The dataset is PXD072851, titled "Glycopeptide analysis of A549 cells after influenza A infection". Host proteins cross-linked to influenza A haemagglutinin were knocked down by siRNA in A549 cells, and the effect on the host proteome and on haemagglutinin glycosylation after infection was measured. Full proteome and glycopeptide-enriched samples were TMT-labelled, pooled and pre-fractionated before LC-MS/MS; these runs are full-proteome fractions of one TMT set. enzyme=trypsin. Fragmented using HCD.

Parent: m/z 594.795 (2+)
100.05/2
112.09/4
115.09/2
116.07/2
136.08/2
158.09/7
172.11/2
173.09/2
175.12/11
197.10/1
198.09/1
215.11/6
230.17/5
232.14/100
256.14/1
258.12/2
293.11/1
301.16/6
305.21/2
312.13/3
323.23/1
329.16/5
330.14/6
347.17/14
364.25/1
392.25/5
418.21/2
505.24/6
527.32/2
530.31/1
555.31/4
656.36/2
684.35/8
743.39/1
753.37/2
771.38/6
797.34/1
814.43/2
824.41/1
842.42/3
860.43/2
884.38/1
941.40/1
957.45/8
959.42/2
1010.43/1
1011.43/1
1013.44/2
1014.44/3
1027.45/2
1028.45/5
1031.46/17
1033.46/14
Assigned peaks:
y1 +R	175.12
y2 +G	232.14
y3 +N(deam)	347.17
y4 +A	418.21
y5 +S	505.24
y7 +YE	797.34
b1 +(tmtpro)-S	392.25
b2 +Y	555.31
b3 +E	684.35
b4 +S	771.38
b5 +A	842.42
b6 +N(deam)	957.45
y1-NH3	158.09
y2-NH3	215.11
y3-H2O	329.16
y3-NH3	330.14
b4-H2O	753.37
b5-H2O	824.41
a1	364.25
a2	527.32
a3	656.36
a4	743.39
a5	814.43
internal-YE	293.11
imm R-NH3	112.09
imm Y	136.08
intact tag	305.21
Possible sequences:
- (tmtpro)-SYESAN(deam)GR (firm)
Elemental formula: C43[13C]7H78N12[15N]2O19
Explained intensity: 72%
Bond coverage: 7 of 7
Protein: Putative RNA-binding protein Luc7-like 2 (LUC7L2, Q9Y383)
Location: 370-377
Residues whose order the peaks leave open: none